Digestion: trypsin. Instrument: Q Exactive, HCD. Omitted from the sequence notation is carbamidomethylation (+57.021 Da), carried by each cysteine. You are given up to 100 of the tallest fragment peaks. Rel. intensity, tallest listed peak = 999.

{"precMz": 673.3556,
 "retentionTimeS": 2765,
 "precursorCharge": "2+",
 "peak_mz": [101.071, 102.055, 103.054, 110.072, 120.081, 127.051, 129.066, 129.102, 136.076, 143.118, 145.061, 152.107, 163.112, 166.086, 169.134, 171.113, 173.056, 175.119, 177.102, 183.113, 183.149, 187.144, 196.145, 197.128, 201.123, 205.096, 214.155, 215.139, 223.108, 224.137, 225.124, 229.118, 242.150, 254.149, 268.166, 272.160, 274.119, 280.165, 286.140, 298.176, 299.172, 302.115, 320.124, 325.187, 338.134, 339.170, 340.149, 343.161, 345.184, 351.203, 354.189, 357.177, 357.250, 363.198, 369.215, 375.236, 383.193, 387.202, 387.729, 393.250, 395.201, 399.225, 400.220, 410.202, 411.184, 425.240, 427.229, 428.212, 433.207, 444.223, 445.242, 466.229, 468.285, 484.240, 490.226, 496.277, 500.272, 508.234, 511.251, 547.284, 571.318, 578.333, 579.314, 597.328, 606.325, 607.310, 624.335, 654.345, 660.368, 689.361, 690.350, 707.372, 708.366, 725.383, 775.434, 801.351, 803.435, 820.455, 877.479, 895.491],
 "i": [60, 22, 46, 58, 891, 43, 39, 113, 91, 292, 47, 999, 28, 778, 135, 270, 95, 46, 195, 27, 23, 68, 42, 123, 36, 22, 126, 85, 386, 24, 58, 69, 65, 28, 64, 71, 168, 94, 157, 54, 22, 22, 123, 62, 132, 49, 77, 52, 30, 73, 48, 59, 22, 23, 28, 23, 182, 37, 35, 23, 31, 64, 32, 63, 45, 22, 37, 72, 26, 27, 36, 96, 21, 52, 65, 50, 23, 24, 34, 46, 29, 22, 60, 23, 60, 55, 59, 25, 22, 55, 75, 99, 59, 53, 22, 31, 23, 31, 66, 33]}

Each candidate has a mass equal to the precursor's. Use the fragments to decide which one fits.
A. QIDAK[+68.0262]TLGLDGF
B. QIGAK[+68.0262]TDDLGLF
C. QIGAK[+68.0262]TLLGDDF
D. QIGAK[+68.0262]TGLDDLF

Option A, QIDAK[+68.0262]TLGLDGF. Matched b and y ions: 10 for A, 3 for B, 3 for C and 3 for D.

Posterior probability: 0.90
Ions assigned: a1 at 101.071, immonium F at 120.081, int. LG-CO at 143.118, int. DG-CO at 145.061, y1 at 166.086, int. LG at 171.113, int. DG at 173.056, int. TL-CO at 187.144, int. TL-H2O at 197.128, int. ID-CO at 201.123, y2-H2O at 205.096, a2 at 214.155, int. TL at 215.139, y2 at 223.108, b2-H2O at 224.137, b2-NH3 at 225.124, int. ID at 229.118, b2 at 242.150, int. TLG-H2O at 254.149, int. AK[+68.0262] at 268.166, int. TLG at 272.160, int. K[+68.0262]T-H2O at 280.165, int. GLD at 286.140, int. K[+68.0262]T at 298.176, y3-H2O at 320.124, y3 at 338.134, b3-H2O at 339.170, b3-NH3 at 340.149, int. GLDG at 343.161, int. AK[+68.0262]T-H2O at 351.203, b6-H2O 2+ at 354.189, b3 at 357.177, b6 2+ at 363.198, int. AK[+68.0262]T at 369.215, int. DAK[+68.0262] at 383.193, int. LGLD at 399.225, a4 at 400.220, b4-H2O at 410.202, b4-NH3 at 411.184, b4 at 428.212, y4-H2O at 433.207, int. K[+68.0262]TLG at 468.285, int. DAK[+68.0262]T at 484.240, y5-H2O at 490.226, b9-NH3 2+ at 496.277, b5-H2O at 606.325, b5-NH3 at 607.310, b5 at 624.335, b6-H2O at 707.372, b6 at 725.383, b7-H2O at 820.455, b8-H2O at 877.479, b8 at 895.491